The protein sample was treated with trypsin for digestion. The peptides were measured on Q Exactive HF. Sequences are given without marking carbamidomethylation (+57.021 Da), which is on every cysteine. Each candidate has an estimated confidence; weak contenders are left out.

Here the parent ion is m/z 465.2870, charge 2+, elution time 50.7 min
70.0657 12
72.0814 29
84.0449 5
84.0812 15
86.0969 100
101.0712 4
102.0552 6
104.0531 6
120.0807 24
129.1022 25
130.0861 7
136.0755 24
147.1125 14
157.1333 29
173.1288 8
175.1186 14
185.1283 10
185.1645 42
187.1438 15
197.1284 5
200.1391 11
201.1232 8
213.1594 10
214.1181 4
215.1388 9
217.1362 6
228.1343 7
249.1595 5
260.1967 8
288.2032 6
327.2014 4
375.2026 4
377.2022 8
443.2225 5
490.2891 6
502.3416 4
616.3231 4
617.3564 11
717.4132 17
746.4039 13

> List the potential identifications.
LVNILTEK
Est. probability: 99%

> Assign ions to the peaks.
V immonium at 72.08 | E-H2O immonium at 84.04 | K-NH3 immonium at 84.08 | L/I immonium at 86.10 | E immonium at 102.06 | y1-H2O at 129.10 | y1-NH3 at 130.09 | y1 at 147.11 | a2 at 185.16 | int. LT-CO at 187.14 | int. LT-H2O at 197.13 | int. NI-CO at 200.14 | b2 at 213.16 | int. VN at 214.12 | int. LT at 215.14 | int. NI at 228.13 | b3 at 327.20 | y3 at 377.20 | y4 at 490.29 | y6 at 717.41

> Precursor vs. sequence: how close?
Calculated m/z: 465.2869; error: +0.1 ppm.

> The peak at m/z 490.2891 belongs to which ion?
m/z: 490.2891 | Ion: y4 | Description: the last 4 residues (LTEK), charge 1+